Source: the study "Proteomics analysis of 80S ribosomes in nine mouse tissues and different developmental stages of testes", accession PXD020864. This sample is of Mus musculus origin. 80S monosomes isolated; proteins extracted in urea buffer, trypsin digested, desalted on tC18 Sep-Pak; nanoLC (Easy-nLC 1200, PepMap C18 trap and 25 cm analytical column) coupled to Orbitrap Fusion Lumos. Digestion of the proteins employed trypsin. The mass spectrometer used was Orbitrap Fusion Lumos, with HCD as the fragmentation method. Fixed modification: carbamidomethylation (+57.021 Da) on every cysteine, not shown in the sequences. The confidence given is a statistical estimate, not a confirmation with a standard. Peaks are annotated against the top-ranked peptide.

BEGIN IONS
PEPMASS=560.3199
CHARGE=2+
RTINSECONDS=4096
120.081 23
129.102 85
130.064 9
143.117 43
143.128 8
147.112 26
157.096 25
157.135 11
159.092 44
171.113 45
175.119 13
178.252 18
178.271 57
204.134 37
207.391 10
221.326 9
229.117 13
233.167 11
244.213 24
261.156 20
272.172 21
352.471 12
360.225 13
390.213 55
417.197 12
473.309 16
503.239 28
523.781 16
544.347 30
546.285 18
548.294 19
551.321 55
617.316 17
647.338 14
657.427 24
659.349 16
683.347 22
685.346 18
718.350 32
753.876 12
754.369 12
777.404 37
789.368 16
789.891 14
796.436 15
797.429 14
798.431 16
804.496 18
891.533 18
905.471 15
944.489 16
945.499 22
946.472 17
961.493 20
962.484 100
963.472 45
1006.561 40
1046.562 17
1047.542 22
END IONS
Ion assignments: 147.112 y1 | 261.156 y2 | 360.225 y3 | 473.309 y4 | 544.347 y5 | 657.427 y6 | 804.496 y7 | 891.533 y8 | 1006.561 y9 | 229.117 b2 | 647.338 b6 | 129.102 y1-H2O | 551.321 precursor-H2O^2 | 120.081 imm F
First choice: LN[+0.9840]SFIALVNK
Reliability: probable
PTMs: deamidation on N2; Chemical formula: C52H86N12O15; Monoisotopic mass: 1118.6336 Da; Error: -7.4 ppm; Matched intensity: 27%; Bonds covered: 9 of 9; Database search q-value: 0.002; From protein: Cytochrome P450 2D26 (Cyp2d26, Q8CIM7); Position in protein: 247-256; Observed mass: 1118.625 Da; Order not shown by the fragments: none